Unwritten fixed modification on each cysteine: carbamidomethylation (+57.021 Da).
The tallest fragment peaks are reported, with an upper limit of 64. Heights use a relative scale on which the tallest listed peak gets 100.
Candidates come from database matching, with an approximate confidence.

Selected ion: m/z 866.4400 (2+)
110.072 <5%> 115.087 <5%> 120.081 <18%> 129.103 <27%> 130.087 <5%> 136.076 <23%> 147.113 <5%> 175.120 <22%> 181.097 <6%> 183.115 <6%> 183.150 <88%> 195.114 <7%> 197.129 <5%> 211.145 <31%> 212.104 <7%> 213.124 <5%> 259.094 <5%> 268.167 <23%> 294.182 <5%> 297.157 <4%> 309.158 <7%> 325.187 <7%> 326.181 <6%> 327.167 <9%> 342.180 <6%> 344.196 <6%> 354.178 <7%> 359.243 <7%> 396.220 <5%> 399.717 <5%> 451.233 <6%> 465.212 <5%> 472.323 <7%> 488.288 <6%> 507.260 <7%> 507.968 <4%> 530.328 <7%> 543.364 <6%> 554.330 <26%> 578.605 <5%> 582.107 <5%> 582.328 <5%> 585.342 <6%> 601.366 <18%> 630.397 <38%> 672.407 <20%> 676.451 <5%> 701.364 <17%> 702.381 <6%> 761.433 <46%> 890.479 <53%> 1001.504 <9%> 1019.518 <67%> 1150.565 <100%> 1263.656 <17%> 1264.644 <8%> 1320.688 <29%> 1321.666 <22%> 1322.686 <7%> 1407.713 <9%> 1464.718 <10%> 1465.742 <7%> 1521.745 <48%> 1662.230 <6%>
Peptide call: PLGGSGLMEEMSALLAR
Conf.: fairly high, 90%
Chemical formula: C73H126N20O24S2 | Bond coverage: 14 of 16 | Taxon: Homo sapiens | Residues whose order the peaks leave open: P1-L2, L15-A16
Assigned peaks: 175.120 -> y1+, 359.243 -> y3+, 472.323 -> y4+, 543.364 -> y5+, 630.397 -> y6+, 761.433 -> y7+, 890.479 -> y8+, 1019.518 -> y9+, 1150.565 -> y10+, 1263.656 -> y11+, 1320.688 -> y12+, 1407.713 -> y13+, 1464.718 -> y14+, 1521.745 -> y15+, 211.145 -> b2+, 268.167 -> b3+, 325.187 -> b4+, 582.328 -> b7+, 1001.504 -> y9-H2O+, 451.233 -> b6-H2O+, 183.150 -> a2+, 554.330 -> a7+, 259.094 -> internal EE

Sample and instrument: Sampled organism(s): Homo sapiens. Dissociation method: HCD.